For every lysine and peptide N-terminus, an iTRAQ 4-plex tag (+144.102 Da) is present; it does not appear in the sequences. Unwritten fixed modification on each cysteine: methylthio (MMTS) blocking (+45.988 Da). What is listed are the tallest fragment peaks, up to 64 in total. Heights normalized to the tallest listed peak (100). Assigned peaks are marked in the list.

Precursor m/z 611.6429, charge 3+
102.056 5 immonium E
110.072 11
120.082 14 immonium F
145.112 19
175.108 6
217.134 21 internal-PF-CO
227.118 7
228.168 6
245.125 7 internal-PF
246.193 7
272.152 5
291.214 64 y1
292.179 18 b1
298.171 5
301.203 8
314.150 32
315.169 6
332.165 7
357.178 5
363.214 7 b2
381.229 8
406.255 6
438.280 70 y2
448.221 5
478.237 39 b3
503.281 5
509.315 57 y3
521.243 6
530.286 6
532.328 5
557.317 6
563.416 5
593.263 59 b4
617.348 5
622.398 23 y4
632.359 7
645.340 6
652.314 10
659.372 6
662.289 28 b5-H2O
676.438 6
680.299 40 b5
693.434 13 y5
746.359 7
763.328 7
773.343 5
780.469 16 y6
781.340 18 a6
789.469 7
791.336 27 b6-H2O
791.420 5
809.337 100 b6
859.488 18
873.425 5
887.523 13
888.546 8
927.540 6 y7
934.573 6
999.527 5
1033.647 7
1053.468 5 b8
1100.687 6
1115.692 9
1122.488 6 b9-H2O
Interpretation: FADDSEPFSALAFK
Confidence: almost certain
Modifications: only the fixed ones; Calculated mass: 1831.9236 Da; Precursor error: -9.1 ppm; Bond coverage: 13 of 13; Protein match: Elongation factor G (fusA, B5ELX6); Position in protein: 309-322; Species: Acidithiobacillus ferrooxidans; Measured neutral mass: 1831.907 Da

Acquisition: Organism(s): Acidithiobacillus ferrooxidans ATCC 53993. Sample conditions: strain: ATCC 53993; material: cells; itraq mix: control (114), adapted to 100 mM CdSO4 (115), 60 min shock in 75 mM CdSO4 (116). Proteins were proteolysed with trypsin. The instrument was TripleTOF 5600.